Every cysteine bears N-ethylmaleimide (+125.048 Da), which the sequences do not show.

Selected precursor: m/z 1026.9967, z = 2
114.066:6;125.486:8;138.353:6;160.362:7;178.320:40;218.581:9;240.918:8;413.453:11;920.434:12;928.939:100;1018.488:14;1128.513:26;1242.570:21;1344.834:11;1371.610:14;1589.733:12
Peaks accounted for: 1128.51 (y9); 1242.57 (y10 +N); 1371.61 (y11 +E); 1589.73 (y13 +AF); 928.94 (y16(2+) +PAV); 920.43 (y16-NH3(2+)); 1018.49 (precursor-NH3(2+))
Possible peptides:
- PVPAVAFENPENYNHQAR | good, 90%
Chemical formula: C91H133N27O28 | Precursor error: -1.2 ppm | Share of listed intensity explained: 65% | Backbone bonds with an ion: 5 of 17 | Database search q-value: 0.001 | Precursor neutral mass: 2051.979 Da | Order not fixed by the main ion series: P1-V2, P3-V5, A6-F7, P10-R18

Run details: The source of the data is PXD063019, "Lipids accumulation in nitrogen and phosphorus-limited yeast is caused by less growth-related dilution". Species listed for the study: Yarrowia lipolytica and Rhodotorula toruloides. Conditions of this sample: strain: IFO0880; material: cells; method: label-free data-dependent acquisition, Orbitrap Fusion Lumos. Protein cleavage by trypsin. Fragmentation used: HCD.